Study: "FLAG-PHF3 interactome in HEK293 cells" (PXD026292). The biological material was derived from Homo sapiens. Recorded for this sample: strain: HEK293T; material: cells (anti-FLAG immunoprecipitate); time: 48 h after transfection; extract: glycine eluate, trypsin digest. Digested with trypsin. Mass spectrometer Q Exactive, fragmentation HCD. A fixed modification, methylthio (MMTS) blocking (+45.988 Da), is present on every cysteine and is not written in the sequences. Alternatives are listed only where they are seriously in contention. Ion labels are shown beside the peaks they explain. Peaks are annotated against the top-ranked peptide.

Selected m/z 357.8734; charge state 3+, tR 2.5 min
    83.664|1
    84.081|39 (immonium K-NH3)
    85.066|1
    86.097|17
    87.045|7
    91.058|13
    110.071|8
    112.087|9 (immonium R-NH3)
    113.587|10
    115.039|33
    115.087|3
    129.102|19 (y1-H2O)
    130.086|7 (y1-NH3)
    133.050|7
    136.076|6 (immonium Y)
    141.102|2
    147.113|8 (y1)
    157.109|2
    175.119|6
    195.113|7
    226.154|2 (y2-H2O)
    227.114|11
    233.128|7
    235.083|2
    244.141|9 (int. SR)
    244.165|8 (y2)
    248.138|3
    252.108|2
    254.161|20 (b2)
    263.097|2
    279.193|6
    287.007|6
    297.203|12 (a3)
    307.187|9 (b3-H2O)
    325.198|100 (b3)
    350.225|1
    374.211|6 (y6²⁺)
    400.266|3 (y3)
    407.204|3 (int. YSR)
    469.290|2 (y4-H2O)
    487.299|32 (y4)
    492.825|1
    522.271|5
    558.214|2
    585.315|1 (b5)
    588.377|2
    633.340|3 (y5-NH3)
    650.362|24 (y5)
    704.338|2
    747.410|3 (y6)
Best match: RPAPYSRPK
P(correct): 0.99
Runners-up: none
Modifications: none
Formula: C48H78N16O12
Explained intensity: 66%
Bond coverage: 7 of 8
Source protein: THO complex subunit 4 (ALYREF, Q86V81)
Taxon: Homo sapiens
Observed mass: 1070.598 Da
Termini: one end was not made by the enzyme